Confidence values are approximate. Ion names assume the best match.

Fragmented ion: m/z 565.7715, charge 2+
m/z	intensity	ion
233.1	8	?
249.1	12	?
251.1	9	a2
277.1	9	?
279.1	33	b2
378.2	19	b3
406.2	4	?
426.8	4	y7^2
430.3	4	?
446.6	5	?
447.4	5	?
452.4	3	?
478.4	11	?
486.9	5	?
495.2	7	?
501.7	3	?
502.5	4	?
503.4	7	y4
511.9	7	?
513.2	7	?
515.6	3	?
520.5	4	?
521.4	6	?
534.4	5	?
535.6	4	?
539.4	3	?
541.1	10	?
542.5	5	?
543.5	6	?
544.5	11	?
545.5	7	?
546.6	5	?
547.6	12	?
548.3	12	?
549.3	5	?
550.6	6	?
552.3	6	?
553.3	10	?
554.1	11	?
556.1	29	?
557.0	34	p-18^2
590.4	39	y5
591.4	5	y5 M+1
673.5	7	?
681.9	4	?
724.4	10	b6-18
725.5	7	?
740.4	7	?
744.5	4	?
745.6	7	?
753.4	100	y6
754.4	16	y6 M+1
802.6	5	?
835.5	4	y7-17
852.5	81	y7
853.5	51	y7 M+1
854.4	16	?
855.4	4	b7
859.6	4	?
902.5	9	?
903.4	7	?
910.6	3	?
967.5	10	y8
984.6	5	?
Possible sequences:
  YDVYSNIEK (99%)
Formula: C51H75N11O18 | Calculated mass: 1129.5292 Da | Cleavages seen: 6 of 8 | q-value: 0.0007 | Protein's organism: Butyrivibrio fibrisolvens | Measured neutral mass: 1129.528 Da

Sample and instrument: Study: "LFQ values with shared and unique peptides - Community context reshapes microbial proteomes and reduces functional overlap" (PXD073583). Enzyme used for proteolysis: trypsin. Fragmentation = CID. Fragments were measured at unit resolution, so match them within 0.5 m/z.